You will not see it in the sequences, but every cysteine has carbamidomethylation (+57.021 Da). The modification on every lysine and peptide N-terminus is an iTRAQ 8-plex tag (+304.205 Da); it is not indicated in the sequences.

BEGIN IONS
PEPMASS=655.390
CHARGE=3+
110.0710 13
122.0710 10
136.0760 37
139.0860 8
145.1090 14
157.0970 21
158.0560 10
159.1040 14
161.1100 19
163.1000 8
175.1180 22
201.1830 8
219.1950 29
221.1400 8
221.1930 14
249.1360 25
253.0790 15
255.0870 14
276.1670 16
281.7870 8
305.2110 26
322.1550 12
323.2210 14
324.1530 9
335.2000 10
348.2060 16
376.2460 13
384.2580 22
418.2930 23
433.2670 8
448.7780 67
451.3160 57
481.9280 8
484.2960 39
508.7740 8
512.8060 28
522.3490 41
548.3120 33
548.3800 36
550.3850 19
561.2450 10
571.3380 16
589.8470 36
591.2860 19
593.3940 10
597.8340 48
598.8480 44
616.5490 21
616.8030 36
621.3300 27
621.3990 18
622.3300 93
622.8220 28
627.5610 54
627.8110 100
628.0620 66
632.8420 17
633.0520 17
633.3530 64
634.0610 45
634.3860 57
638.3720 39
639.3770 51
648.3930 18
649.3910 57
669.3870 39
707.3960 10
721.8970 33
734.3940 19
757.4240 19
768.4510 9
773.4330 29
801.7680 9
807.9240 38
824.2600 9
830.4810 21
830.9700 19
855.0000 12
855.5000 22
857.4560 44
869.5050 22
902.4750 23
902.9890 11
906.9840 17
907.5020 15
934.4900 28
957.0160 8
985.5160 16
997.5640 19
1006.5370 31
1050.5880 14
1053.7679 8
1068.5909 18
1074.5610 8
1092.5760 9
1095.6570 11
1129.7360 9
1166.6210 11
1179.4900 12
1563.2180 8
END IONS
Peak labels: immonium H = 110.07, cleaved tag = 305.21, y(3)++ = 335.20, b(4)++ = 384.26, b(1) = 418.29, b(5)++ = 448.78, y(1) = 451.32, b(6)++ = 484.30, b(7)++ = 512.81, y(2) = 522.35, b(9)-H2O++ = 589.85, b(9)++ = 598.85, b(10)-H2O++ = 639.38, b(10)++ = 648.39, precursor-H2O+++ = 649.39, y(3) = 669.39, b(11)++ = 721.90, b(12)++ = 757.42, y(4) = 768.45, y(5) = 869.51, y(7) = 997.56, y(8)-H2O = 1050.59, y(8) = 1068.59, b(8) = 1095.66
Peptide call: ILVHEAGATVM[Oxidation]AK
P(correct): 0.99
Matched intensity: 30%
Protein: Haem-binding uptake Tiki superfamily ChaN domain-containing protein (PTTT1_LOCUS53426, A0A8J9SHI7)
Location: 345-357
Protein's organism: Phaeodactylum tricornutum
Precursor neutral mass: 1963.148 Da

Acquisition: Source species: Phaeodactylum tricornutum. Sample conditions: material: cells. The protein sample was treated with trypsin for digestion. Tandem mass spectra were obtained on LTQ Orbitrap Velos.